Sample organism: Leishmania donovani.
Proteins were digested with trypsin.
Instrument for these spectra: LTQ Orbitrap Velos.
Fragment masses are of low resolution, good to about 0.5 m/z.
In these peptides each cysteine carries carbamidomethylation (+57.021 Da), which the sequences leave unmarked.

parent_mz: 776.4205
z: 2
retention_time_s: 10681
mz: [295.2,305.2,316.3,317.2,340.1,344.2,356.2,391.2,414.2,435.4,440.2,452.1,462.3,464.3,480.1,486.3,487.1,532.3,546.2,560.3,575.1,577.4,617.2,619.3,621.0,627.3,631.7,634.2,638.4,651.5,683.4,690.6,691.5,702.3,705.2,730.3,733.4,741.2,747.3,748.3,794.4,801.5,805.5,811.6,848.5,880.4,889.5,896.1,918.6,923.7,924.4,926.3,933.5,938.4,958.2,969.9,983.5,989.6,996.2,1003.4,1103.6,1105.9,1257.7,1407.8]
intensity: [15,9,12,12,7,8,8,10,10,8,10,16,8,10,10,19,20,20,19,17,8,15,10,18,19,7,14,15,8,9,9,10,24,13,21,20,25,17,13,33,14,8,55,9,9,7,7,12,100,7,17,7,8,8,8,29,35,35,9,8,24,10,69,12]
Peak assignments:
317.2 → y3 +AVK
464.3 → y4 +F
577.4 → y5 +L
690.6 → y6 +L
805.5 → y7 +D
918.6 → y8 +I
989.6 → y9 +A
1103.6 → y10 +N
1257.7 → y12 +GP
295.2 → b2 +YM
634.2 → b6
747.3 → b7 +I
546.2 → b5-NH3
617.2 → b6-NH3
730.3 → b7-NH3
Candidate: YMGPNAIDLLFAVK
Confidence: high, 99%
Elemental formula: C73H114N16O19S | Calculated monoisotopic mass: 1550.8167 Da | Explained intensity: 40% | Backbone bonds with an ion: 9 of 13 | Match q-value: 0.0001 | Observed mass: 1550.826 Da